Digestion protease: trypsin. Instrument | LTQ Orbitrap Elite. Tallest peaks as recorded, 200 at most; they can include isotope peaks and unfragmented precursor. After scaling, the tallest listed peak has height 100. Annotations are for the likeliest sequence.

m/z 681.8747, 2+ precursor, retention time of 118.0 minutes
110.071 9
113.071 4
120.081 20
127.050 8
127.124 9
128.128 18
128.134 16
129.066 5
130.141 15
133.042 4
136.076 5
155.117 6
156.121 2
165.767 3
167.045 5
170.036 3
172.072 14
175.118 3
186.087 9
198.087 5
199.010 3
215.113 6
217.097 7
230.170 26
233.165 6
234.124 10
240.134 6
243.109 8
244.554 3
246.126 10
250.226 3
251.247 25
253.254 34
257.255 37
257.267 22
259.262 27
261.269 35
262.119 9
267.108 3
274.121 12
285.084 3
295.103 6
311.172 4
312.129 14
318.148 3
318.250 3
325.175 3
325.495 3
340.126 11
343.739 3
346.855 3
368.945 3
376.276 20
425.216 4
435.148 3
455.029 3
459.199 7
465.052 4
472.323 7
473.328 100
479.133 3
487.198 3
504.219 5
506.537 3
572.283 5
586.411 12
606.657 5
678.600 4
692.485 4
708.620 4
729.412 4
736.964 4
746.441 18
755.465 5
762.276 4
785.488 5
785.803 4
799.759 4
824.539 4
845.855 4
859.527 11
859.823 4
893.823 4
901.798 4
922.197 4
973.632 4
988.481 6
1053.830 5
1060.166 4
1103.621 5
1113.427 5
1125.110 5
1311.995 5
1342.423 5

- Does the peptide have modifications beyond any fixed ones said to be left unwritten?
  Yes. Modification entry: carbamidomethylation on C8 and a TMT 6/10/11-plex tag on K11.

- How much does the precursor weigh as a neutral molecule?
  Taking the proton mass 1.00728 off the m/z and then multiplying by 2 gives 1361.735 Da.

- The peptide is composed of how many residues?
  11 amino acid residues.

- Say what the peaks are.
  y1 at 376.276 | y2 at 473.328 | y3 at 586.411 | y4 at 746.441 | y5 at 859.527 | b3 at 172.072 | b4 at 243.109 | b6 at 504.219 | y4-NH3 at 729.412 | y7-NH3 at 1103.621 | b5-NH3 at 340.126 | b6-NH3 at 487.198 | a4 at 215.113 | int(GGA) at 186.087 | immonium F at 120.081 | immonium C(cam) at 133.042 | intact tag at 230.170 | reporter at 127.124 | reporter at 128.128 | reporter at 128.134 | reporter at 130.141

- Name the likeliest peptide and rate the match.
  GGGANFLC[Carbamidomethyl]LPK[TMT6plex]
Match probability: 99%

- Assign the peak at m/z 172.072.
  m/z 172.072, ion b3, the first 3 residues (GGG), charge 1+.

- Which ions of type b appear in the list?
  b3, b4 and b6.

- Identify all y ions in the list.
  y1, y2, y3, y4 and y5.

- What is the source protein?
  Short-chain collagen C4-like (MGAL_10B013661, A0A8B6FC70), residues 101 to 111 (not unique: other genes encoding it, 1).